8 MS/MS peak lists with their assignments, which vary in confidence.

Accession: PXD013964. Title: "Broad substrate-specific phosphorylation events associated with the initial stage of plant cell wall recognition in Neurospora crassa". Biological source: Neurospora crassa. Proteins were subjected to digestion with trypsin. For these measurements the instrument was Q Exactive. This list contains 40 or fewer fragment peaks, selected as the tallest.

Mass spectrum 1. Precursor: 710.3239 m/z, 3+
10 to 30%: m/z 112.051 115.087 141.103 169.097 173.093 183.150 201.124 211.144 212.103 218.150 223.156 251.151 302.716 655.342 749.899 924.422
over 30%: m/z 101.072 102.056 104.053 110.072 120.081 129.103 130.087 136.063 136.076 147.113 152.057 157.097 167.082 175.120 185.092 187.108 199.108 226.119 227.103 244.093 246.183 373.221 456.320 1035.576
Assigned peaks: -
Possible peptides: no reliable match

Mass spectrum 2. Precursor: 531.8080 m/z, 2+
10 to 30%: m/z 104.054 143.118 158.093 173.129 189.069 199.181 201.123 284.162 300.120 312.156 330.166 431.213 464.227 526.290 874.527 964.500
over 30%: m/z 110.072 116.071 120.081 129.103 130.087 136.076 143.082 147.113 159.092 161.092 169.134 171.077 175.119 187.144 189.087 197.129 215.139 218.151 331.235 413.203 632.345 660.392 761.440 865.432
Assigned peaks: -
Possible peptides: unknown

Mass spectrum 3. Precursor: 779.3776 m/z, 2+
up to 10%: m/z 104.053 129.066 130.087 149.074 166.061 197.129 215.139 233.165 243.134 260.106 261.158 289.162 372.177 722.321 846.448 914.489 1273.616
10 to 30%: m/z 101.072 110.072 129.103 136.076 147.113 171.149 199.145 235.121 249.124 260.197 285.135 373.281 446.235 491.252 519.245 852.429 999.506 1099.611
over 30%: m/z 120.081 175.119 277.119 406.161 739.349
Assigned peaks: {"y_1": 175.119, "y_2": 289.162, "y_6": 739.349, "y_7": 852.429, "y_8": 999.506, "b_2": 129.066, "y_6-17": 722.321, "y_8-18^2": 491.252, "a_2": 101.072, "imm(H)": 110.072, "imm(F)": 120.081}
Possible peptides:
- GASDGGIFIPHSENR picked at isotope +1 (90%)
Theoretical neutral mass: 1555.7379 Da

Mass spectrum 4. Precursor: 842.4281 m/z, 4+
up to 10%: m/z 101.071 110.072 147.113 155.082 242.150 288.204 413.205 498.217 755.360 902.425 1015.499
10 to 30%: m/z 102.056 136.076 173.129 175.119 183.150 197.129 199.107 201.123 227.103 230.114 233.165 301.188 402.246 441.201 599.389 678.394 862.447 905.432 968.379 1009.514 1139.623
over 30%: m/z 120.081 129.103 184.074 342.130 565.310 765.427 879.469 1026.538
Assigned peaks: -
Possible peptides: unidentified

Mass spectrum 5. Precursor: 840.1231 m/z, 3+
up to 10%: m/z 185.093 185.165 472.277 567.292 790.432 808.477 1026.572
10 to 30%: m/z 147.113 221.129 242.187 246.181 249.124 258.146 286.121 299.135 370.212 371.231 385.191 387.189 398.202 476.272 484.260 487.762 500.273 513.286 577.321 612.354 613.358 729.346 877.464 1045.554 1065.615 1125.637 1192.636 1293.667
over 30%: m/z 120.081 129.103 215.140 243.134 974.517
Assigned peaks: -
Possible peptides: unassigned

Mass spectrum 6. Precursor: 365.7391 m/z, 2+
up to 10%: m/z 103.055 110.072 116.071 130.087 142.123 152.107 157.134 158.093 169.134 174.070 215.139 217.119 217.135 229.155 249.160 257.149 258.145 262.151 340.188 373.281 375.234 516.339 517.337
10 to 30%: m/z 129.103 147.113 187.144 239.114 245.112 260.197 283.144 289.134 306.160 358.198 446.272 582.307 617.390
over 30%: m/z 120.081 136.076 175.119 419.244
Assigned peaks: -
Possible peptides: unidentified

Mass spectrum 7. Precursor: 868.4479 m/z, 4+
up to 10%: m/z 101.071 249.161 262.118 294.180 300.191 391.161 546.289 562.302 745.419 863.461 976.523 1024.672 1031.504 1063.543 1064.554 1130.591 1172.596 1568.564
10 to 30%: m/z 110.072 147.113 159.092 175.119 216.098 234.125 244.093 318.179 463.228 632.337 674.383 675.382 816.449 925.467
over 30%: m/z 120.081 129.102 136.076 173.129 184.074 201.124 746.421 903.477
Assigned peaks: {"y_1": 147.113, "y_3": 318.179, "y_5": 546.289, "y_6": 674.383, "y_9": 1031.504, "b_2": 201.124, "b_3": 300.191, "y_1-18": 129.102, "y_15-17^2": 863.461, "a_2": 173.129, "int. FDQ": 391.161, "imm(Q)": 101.071, "imm(F)": 120.081}
Possible peptides:
- SLVTNFFDQAEETFVKIEEVLNNEKLDNGK (60%)

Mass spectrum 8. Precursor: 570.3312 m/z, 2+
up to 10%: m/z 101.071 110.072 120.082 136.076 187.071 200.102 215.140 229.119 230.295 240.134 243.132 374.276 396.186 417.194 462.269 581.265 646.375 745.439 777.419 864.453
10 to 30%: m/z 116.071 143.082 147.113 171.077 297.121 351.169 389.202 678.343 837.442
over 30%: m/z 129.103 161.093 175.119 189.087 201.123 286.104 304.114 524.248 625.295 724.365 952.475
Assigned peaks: -
Possible peptides: not identified